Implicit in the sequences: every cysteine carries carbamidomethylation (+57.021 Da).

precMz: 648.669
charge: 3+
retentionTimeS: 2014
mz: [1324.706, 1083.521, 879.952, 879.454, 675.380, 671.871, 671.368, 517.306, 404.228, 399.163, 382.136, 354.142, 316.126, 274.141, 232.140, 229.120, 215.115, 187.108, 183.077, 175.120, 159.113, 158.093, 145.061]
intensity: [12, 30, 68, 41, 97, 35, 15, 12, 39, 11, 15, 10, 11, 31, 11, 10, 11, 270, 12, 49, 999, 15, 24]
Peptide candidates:
#1 SVSGNGTPGQRLDSAIATGR - 0.90
Modified residues: none; Calculated monoisotopic mass: 1942.9821 Da; Backbone bonds with an ion: 8 of 19; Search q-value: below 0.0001; Precursor neutral mass: 1942.985 Da; Order not shown by the fragments: S1-V2, G4-T7, P8-D13, S14-A15, A17-T18
Ion assignments: 145.06 SG internal; 158.09 y1-NH3; 159.11 a2; 175.12 y1; 187.11 b2; 215.12 y2-NH3; 229.12 LD internal; 232.14 y2; 274.14 b3; 316.13 SGNG internal; 404.23 y4; 517.31 y5; 671.37 y13++; 675.38 y7; 879.45 y18++; 879.95 y18++ M+1; 1324.71 y13-NH3

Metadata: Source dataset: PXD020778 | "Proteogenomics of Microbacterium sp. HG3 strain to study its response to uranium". This sample is of Microbacterium sp. origin. Sample details: strain: HG3. Enzyme: trypsin. Instrument for these spectra: Q Exactive HF.